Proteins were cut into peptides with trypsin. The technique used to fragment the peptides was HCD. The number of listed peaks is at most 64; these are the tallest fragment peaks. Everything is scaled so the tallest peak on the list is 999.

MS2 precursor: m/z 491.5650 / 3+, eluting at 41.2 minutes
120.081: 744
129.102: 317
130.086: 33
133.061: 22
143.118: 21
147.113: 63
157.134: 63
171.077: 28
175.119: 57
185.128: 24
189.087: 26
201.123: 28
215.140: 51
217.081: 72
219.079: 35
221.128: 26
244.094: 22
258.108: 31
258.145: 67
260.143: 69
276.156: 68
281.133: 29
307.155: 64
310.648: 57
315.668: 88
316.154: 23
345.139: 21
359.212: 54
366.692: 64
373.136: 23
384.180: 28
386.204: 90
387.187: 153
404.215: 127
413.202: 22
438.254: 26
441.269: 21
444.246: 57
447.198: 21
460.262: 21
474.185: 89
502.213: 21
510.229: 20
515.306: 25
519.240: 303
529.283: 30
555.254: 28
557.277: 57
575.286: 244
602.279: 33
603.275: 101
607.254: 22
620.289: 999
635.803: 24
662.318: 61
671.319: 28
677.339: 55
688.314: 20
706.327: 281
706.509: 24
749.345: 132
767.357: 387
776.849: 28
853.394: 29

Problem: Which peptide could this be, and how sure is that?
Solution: SRVTDM[Oxidation]FTDQEK, probability 90%

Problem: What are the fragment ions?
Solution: 120.081 Imm-F, 129.102 y1-H2O, 130.086 y1-NH3, 147.113 y1, 189.087 internal TD-CO, 201.123 internal VT, 217.081 internal TD, 244.094 internal DQ, 258.108 internal QE, 258.145 y2-H2O, 276.156 y2, 310.648 y5^2+, 345.139 internal TDQ, 373.136 internal DQE, 384.180 y6^2+, 386.204 y3-H2O, 387.187 y3-NH3, 404.215 y3, 474.185 internal TDQE, 502.213 y4-NH3, 519.240 y4, 602.279 y5-H2O, 620.289 y5, 688.314 b6-H2O, 706.327 b6, 749.345 y6-H2O, 767.357 y6, 853.394 b7

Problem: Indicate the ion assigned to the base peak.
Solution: m/z 620.289 is y5: the last 5 residues (TDQEK), charge 1+.

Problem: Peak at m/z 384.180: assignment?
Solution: The peak at m/z 384.180 comes from y6^2+, that is, the last 6 residues (FTDQEK), charge 2+.